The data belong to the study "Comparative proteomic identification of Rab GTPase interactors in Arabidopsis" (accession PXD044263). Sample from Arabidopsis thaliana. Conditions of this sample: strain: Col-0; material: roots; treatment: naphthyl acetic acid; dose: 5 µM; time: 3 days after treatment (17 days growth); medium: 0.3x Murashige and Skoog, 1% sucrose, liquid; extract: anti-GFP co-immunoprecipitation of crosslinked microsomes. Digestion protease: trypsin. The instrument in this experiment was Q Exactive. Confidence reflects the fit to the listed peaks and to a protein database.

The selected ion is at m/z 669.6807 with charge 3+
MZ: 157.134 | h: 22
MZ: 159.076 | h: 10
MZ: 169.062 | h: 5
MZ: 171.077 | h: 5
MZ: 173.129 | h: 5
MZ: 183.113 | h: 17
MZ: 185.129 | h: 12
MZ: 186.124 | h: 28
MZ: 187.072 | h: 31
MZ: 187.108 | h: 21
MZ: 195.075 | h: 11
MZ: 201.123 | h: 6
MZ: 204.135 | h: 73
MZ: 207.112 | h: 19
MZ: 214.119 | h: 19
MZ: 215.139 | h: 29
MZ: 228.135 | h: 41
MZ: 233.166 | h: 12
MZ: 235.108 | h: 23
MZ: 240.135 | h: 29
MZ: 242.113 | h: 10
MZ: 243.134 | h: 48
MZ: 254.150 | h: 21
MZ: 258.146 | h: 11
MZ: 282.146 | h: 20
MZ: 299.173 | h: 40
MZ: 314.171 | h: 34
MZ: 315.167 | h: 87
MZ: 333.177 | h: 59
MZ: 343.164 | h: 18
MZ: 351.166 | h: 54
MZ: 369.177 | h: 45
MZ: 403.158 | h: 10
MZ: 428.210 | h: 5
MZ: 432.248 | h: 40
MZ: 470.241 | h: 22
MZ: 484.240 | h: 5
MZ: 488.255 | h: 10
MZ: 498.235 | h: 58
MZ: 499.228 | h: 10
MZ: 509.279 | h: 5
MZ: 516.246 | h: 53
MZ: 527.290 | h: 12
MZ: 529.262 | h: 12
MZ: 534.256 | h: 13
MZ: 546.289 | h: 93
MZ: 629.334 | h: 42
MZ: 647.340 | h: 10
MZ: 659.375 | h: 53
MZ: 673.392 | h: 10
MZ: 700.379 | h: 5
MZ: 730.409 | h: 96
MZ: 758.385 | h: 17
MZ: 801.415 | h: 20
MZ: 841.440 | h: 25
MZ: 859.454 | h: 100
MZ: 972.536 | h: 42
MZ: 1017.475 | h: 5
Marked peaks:
204.135,y1 +K[Carbamidomethyl]
333.177,y2 +E
432.248,y3 +V
546.289,y4 +N
659.375,y5 +L
730.409,y6 +A
859.454,y7 +E
972.536,y8 +L
187.072,b2 +EG
534.256,b5 +LSF
647.340,b6 +I
186.124,y1-H2O
187.108,y1-NH3
315.167,y2-H2O
529.262,y4-NH3
841.440,y7-H2O
169.062,b2-H2O
282.146,b3-H2O
369.177,b4-H2O
516.246,b5-H2O
629.334,b6-H2O
159.076,a2
157.134,internal-AL-CO
173.129,internal-LS-CO
183.113,internal-LS-H2O
185.129,internal-AL
201.123,internal-LS
207.112,internal-SF-CO
214.119,internal-NV
215.139,internal-IE-CO
228.135,internal-LN
235.108,internal-SF
240.135,internal-GLS-H2O
243.134,internal-IE
258.146,internal-GLS
299.173,internal-ALN
314.171,internal-ALE
343.164,internal-NVE
ID: EGLSFIETSALEALNVEK[Carbamidomethyl]
Chance of being right: 0.70
Alternative assignments: -